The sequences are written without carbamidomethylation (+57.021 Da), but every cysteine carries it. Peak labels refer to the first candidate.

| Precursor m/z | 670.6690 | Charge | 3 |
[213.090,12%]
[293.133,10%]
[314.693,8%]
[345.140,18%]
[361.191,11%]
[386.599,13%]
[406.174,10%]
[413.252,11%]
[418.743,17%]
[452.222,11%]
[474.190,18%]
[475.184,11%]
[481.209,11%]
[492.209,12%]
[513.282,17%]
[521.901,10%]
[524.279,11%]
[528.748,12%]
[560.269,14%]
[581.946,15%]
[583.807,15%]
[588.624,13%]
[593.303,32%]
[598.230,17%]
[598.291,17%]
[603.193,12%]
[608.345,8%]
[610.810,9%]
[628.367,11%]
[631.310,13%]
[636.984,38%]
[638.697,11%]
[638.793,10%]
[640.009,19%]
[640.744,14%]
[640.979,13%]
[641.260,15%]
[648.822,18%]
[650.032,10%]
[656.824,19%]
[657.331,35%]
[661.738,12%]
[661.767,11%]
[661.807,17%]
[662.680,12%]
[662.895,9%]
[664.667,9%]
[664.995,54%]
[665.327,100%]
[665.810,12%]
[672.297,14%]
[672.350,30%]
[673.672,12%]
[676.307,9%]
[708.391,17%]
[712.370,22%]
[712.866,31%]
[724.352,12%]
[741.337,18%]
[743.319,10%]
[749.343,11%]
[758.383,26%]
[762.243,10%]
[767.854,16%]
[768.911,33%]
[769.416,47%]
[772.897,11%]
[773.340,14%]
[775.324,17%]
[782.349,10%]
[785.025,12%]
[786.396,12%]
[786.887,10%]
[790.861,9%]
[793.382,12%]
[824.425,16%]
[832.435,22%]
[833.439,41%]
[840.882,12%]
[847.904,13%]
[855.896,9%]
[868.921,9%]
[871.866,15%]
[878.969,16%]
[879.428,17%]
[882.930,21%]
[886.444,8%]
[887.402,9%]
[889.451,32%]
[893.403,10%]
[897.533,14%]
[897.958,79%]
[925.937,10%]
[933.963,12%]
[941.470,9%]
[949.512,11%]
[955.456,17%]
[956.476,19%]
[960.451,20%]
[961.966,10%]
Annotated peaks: 708.39 [y6], 418.74 [y7++], 583.81 [y10++], 712.37 [y12++], 768.91 [y13++], 833.44 [y14++], 897.96 [y15++], 636.98 [y16+++], 345.14 [b3], 474.19 [b4], 790.86 [b13++], 824.43 [y14-H2O++], 889.45 [y15-NH3++], 724.35 [b12-H2O++], 782.35 [b13-NH3++], 664.67 [precursor-H2O+++], 665.00 [precursor-NH3+++], 665.33 [precursor-NH3+++ isotope], 712.87 [y12++ isotope], 769.42 [y13++ isotope]
Best match: TNEEIKESNEKYDIVAK
How sure: 0.99
Modifications: none
Molecular formula: C86H140N22O33
Calculated monoisotopic mass: 2008.9953 Da
Matched intensity: 36%
Cleavages seen: 9 of 16
Source protein: histidine kinase (NU08_0145, A0A444W4T6)

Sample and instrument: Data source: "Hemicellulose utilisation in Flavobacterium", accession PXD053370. The sample is from Flavobacterium sp. F52. Sample conditions: strain: DSM2064 (UW101); material: whole cells; medium: minimal A medium with glucose. Proteins were proteolysed with trypsin. Instrument: Orbitrap Fusion.